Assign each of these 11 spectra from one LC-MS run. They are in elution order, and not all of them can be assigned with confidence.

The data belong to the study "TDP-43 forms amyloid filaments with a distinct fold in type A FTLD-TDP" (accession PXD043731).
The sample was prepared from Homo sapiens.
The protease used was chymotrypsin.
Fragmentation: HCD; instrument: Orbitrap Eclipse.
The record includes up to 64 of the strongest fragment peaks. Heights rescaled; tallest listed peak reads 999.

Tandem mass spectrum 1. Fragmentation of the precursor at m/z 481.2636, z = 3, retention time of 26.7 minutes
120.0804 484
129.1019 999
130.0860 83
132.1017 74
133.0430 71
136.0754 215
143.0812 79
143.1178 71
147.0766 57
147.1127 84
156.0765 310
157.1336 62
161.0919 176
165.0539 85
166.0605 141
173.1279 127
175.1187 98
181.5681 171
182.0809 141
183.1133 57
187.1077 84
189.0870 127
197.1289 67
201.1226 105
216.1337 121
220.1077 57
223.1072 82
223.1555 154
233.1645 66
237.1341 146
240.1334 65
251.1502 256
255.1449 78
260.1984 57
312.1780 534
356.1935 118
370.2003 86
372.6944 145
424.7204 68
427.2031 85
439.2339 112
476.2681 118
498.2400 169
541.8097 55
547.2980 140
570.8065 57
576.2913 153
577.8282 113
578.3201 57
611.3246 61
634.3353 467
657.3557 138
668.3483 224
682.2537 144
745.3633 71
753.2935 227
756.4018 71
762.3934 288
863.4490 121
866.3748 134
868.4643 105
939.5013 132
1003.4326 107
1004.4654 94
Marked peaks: a2 (161.0919) | y1 (175.1187) | b2 (189.0870) | y2 (312.1780) | y3 (427.2031) | y4 (498.2400) | y5 (611.3246) | b13^2 (634.3353) | y6 (668.3483) | y8 (868.4643) | y9 (939.5013)
Proposed sequence: TSVSKASLGLADHR
ID confidence: very high, 99%
Explained intensity: 23%; Backbone bonds with an ion: 9 of 13; Observed mass: 1440.769 Da; Order not fixed by the main ion series: T1-S2, V3-K5, S7-L8

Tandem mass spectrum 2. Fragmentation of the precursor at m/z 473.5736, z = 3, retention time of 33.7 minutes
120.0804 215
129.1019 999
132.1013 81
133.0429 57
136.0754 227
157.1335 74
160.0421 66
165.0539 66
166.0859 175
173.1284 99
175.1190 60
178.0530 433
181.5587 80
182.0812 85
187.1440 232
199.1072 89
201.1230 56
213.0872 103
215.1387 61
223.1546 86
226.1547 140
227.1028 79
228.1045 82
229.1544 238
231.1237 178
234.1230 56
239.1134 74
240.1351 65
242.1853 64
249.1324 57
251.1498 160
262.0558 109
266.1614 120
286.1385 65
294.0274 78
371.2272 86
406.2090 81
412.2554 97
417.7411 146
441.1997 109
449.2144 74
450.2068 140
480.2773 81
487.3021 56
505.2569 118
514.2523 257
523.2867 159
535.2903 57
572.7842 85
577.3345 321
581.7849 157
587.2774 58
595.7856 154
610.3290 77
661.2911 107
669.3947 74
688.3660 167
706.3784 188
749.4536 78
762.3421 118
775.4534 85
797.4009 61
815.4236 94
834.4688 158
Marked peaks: y1 (132.1013) | imm. Y (136.0754) | y2 (229.1544) | b2-17 (249.1324) | b2 (266.1614) | b9^2 (514.2523) | b10-17^2 (587.2774) | b10^2 (595.7856) | b7-18 (797.4009) | b7 (815.4236)
Proposed sequence: KHTPVDHPDYPL
ID confidence: high, 90%
Explained intensity: 16%; Backbone bonds with an ion: 5 of 11; Observed mass: 1417.699 Da; Order not fixed by the main ion series: K1-H2, T3-H7, P8-D9

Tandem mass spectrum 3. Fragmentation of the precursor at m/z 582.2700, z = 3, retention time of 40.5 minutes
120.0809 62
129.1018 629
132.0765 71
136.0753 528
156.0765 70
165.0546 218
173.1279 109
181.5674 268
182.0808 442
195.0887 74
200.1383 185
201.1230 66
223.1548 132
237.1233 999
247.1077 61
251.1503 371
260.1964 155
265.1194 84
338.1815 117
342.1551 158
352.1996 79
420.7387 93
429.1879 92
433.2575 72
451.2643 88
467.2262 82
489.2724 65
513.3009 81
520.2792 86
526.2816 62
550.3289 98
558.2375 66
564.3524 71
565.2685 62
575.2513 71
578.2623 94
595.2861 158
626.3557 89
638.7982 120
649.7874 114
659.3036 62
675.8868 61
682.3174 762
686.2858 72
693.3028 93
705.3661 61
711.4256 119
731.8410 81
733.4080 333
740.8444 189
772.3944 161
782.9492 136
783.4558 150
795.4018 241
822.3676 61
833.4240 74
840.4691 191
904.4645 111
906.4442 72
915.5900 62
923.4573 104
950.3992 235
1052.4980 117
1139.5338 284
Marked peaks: imm. F (120.0809) | imm. Y (136.0753) | IS-28 internal (173.1279) | y1 (182.0808) | GH internal (195.0887) | IS internal (201.1230) | a2 (237.1233) | b2-18 (247.1077) | b2 (265.1194) | y2 (338.1815) | FGH internal (342.1551) | FGHS internal (429.1879) | y3 (467.2262) | y4-17 (578.2623) | y4 (595.2861) | y10^2 (638.7982) | y5 (682.3174) | b6 (693.3028) | y12-18^2 (731.8410) | y12^2 (740.8444) | y6 (795.4018) | y13^2 (822.3676) | y7-17 (906.4442) | y7 (923.4573) | b8 (950.3992) | y8 (1052.4980) | y9 (1139.5338)
Proposed sequence: TYFGHSEQISQERY
ID confidence: very high, 99%
Explained intensity: 53%; Backbone bonds with an ion: 12 of 13; Observed mass: 1743.788 Da; Order not fixed by the main ion series: F3-G4

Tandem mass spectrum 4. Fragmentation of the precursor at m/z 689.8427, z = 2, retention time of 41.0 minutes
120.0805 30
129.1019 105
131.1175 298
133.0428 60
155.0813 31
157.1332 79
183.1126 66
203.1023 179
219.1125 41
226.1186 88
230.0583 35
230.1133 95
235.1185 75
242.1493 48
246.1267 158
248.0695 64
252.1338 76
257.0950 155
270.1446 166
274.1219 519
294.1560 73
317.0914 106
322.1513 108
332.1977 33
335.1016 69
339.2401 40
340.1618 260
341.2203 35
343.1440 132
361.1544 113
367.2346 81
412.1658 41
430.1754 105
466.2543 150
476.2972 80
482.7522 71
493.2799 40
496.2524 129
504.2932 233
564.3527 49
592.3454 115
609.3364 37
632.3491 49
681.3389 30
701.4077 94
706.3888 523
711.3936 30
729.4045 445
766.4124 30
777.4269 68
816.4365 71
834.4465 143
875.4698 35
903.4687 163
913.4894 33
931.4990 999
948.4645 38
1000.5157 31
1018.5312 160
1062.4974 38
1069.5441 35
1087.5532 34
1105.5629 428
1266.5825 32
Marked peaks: imm. C(cam) (133.0428) | PG internal (155.0813) | y2 (203.1023) | PGA internal (226.1186) | C(cam)S-18 internal (230.0583) | HP internal (235.1185) | a2 (246.1267) | C(cam)S internal (248.0695) | b2 (274.1219) | GVH internal (294.1560) | C(cam)SS-18 internal (317.0914) | y3-18 (322.1513) | C(cam)SS internal (335.1016) | y3 (340.1618) | b3-18 (343.1440) | b3 (361.1544) | PIGV internal (367.2346) | b4-18 (430.1754) | y10^2 (466.2543) | PGAPIG internal (493.2799) | y5 (496.2524) | PIGVH internal (504.2932) | y6 (609.3364) | y7 (706.3888) | y8 (777.4269) | y9-18 (816.4365) | y9 (834.4465) | y10-18 (913.4894) | y10 (931.4990) | y11-18 (1000.5157) | y11 (1018.5312) | y12-18 (1087.5532) | y12 (1105.5629)
Proposed sequence: LC(cam)SSPGAPIGVHPS
ID confidence: very high, 99%
Explained intensity: 67%; Backbone bonds with an ion: 10 of 13; Observed mass: 1377.671 Da; Order not fixed by the main ion series: L1-C2, G10-V11, P13-S14

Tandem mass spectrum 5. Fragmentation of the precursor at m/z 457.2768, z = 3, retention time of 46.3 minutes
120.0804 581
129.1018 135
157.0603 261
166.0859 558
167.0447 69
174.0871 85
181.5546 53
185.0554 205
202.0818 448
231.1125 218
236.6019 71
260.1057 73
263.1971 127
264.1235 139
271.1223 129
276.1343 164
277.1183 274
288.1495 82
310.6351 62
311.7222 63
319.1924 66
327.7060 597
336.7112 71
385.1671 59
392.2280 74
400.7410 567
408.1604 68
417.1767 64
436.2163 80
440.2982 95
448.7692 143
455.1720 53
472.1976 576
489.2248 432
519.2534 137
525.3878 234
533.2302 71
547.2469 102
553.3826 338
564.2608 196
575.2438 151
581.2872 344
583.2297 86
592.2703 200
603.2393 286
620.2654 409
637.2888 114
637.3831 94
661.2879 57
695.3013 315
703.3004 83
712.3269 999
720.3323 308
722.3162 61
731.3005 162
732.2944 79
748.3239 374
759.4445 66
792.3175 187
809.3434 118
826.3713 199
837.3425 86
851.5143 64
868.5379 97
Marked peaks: b4 (440.2982) | a5 (525.3878) | b5 (553.3826) | b9 (851.5143)
Proposed sequence: ILRGLPGSGKSTLA
ID confidence: very low, 30%
Observed mass: 1368.809 Da

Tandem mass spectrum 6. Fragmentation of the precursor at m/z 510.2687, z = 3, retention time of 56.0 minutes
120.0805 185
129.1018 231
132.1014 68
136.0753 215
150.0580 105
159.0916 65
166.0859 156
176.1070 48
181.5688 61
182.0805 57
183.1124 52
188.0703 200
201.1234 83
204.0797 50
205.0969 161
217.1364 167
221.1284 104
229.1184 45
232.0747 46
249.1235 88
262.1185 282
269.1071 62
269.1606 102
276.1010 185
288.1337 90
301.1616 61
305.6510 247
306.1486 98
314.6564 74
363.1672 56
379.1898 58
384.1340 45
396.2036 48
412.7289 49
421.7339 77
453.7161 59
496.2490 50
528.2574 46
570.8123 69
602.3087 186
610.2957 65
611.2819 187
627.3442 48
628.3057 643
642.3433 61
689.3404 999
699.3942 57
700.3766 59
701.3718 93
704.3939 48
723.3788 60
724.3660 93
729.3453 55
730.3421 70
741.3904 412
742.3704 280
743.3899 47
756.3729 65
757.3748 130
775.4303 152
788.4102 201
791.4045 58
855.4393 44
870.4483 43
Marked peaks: DI-28 internal (201.1234) | DI internal (229.1184) | y2 (276.1010) | SGR internal (301.1616) | b5-18^2 (305.6510) | b5^2 (314.6564) | b4-17 (496.2490) | y4-17 (528.2574) | b10^2 (570.8123) | y5 (602.3087) | b5-18 (610.2957) | b5-17 (611.2819) | b5 (628.3057) | y6 (689.3404) | b6-18 (723.3788) | b6-17 (724.3660) | b6 (741.3904) | y7 (788.4102)
Proposed sequence: QLRDDIVSGRLPC(cam)
ID confidence: very high, 99%
Explained intensity: 46%; Backbone bonds with an ion: 6 of 12; Observed mass: 1527.784 Da; Order not fixed by the main ion series: Q1-D5, G9-R10, P12-C13

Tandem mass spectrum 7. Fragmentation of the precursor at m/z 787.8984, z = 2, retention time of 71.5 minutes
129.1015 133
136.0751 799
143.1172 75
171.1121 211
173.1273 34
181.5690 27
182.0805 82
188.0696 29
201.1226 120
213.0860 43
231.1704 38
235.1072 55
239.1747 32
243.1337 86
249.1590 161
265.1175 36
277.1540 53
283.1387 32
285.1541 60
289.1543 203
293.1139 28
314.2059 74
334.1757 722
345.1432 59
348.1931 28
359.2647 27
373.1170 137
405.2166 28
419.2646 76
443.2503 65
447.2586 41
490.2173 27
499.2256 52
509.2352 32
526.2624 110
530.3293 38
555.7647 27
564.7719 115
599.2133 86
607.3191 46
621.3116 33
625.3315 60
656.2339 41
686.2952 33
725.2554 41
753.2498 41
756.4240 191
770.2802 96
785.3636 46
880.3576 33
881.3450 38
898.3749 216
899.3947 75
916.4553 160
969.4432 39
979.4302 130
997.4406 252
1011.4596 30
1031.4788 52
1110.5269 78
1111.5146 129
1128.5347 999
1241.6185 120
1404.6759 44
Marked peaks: imm. Y (136.0751) | a2 (143.1172) | b2 (171.1121) | PD internal (213.0860) | y2 (231.1704) | AY internal (235.1072) | YL-28 internal (249.1590) | YL internal (277.1540) | b3 (334.1757) | AYL internal (348.1931) | y3 (359.2647) | PDC(cam) internal (373.1170) | a4 (419.2646) | b4 (447.2586) | PEGNK internal (526.2624) | y5 (530.3293) | y10-18^2 (555.7647) | y10^2 (564.7719) | PDC(cam)PE internal (599.2133) | y11^2 (621.3116) | PEGNKV internal (625.3315) | PDC(cam)PEG internal (656.2339) | y7 (756.4240) | y8 (916.4553) | y9 (1031.4788) | y10-18 (1110.5269) | y10-17 (1111.5146) | y10 (1128.5347) | y11 (1241.6185) | y12 (1404.6759)
Proposed sequence: VAYLPDC(cam)PEGNKVL
ID confidence: very high, 99%
Explained intensity: 67%; Backbone bonds with an ion: 9 of 13; Observed mass: 1573.782 Da; Order not fixed by the main ion series: V1-A2, P8-E9, G10-N11, V13-L14

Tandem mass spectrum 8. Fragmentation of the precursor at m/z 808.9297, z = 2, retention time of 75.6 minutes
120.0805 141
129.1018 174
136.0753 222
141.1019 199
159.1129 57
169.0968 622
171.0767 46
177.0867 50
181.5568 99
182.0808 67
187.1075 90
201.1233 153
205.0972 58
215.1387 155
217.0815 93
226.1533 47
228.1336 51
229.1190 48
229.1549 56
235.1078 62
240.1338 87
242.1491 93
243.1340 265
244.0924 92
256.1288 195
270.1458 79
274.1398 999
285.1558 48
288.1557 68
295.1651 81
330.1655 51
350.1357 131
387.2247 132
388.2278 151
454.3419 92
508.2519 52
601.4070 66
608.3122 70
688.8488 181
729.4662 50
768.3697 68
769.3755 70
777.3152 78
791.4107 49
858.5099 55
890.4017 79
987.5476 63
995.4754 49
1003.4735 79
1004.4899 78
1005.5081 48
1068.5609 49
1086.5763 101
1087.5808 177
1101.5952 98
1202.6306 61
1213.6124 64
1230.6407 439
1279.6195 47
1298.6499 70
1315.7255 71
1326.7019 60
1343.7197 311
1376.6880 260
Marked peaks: imm. F (120.0805) | y2 (177.0867) | y3-18 (256.1288) | y3 (274.1398) | y4 (387.2247) | b4 (454.3419) | b5 (601.4070) | b6 (729.4662) | b7 (858.5099) | b8 (987.5476) | b9 (1101.5952) | b10-17 (1213.6124) | b10 (1230.6407) | a11 (1315.7255) | b11-17 (1326.7019) | b11 (1343.7197)
Proposed sequence: KVLIFQEENEIPAS
ID confidence: very high, 99%
Explained intensity: 36%; Backbone bonds with an ion: 9 of 13; Observed mass: 1615.845 Da; Order not fixed by the main ion series: K1-I4, A13-S14

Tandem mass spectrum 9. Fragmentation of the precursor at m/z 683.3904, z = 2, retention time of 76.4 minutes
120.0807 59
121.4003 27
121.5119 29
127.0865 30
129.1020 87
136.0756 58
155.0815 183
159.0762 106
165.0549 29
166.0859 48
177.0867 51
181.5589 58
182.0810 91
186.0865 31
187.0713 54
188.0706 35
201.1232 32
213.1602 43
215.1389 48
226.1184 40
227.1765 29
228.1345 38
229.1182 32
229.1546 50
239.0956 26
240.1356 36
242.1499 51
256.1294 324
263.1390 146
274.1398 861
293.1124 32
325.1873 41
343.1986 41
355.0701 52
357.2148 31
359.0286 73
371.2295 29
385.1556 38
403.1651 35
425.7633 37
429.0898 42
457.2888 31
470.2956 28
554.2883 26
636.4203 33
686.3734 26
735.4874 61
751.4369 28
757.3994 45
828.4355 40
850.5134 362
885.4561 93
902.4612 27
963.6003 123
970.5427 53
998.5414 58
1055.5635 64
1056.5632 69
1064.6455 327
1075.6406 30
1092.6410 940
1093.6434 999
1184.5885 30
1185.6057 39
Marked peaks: PG-28 internal (127.0865) | PG internal (155.0815) | y2-18 (159.0762) | y2 (177.0867) | DL-28 internal (201.1232) | VL internal (213.1602) | DL internal (229.1182) | y3-18 (256.1294) | y3 (274.1398) | b8^2 (425.7633) | b6 (636.4203) | b7 (735.4874) | b8 (850.5134) | b9 (963.6003) | a10 (1064.6455) | b10 (1092.6410) | b10 13C (1093.6434)
Proposed sequence: VPRAVLVDLEPGT
ID confidence: very high, 99%
Explained intensity: 68%; Backbone bonds with an ion: 6 of 12; Observed mass: 1364.766 Da; Order not fixed by the main ion series: V1-L6, G12-T13

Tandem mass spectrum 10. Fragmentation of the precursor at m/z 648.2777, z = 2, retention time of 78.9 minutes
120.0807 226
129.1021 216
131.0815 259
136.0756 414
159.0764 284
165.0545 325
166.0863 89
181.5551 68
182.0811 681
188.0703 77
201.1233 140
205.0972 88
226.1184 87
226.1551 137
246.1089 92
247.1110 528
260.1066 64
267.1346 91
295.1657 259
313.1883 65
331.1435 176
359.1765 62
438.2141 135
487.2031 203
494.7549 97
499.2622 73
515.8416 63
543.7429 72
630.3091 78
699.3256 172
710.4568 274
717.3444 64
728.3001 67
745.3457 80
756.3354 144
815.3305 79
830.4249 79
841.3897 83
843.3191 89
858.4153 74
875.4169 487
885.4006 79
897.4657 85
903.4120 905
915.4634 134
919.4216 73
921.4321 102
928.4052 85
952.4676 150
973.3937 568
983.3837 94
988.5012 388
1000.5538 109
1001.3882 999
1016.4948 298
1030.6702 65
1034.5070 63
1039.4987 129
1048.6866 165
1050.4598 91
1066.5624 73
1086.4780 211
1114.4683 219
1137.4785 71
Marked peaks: nothing assigned
Proposed sequence: not identified
Observed mass: 1294.541 Da

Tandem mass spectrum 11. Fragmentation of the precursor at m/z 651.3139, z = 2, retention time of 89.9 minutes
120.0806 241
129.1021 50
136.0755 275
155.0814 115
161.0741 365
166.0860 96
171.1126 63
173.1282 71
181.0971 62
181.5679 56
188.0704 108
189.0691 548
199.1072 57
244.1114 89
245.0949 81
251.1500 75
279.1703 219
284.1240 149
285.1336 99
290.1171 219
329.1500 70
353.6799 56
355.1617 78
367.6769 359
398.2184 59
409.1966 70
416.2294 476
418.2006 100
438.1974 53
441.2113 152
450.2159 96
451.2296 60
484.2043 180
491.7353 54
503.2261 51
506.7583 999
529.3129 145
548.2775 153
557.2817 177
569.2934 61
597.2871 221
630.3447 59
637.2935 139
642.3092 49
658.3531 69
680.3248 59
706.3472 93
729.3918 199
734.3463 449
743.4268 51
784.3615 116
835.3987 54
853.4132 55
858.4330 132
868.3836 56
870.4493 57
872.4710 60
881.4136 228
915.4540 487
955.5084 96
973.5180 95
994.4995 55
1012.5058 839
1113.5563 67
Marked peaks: imm. F (120.0806) | PG internal (155.0814) | a2 (161.0741) | TP-28 internal (171.1126) | TP-18 internal (181.0971) | b2 (189.0691) | TP internal (199.1072) | IH internal (251.1500) | y2 (279.1703) | PGE internal (284.1240) | HF internal (285.1336) | b3 (290.1171) | PGEA internal (355.1617) | y3-18 (398.2184) | y3 (416.2294) | AEIH internal (451.2296) | PGEAE internal (484.2043) | b10-18^2 (503.2261) | y9^2 (506.7583) | y4 (529.3129) | y10-18^2 (548.2775) | y10^2 (557.2817) | PGEAEI internal (597.2871) | parent-18^2 (642.3092) | y5 (658.3531) | y6 (729.3918) | y7 (858.4330) | b9-18 (868.3836) | y8 (915.4540) | y9-18 (994.4995) | y9 (1012.5058) | y10 (1113.5563)
Proposed sequence: GMTPGEAEIHFL
ID confidence: very high, 99%
Explained intensity: 66%; Backbone bonds with an ion: 9 of 11; Observed mass: 1300.613 Da; Order not fixed by the main ion series: G1-M2, F11-L12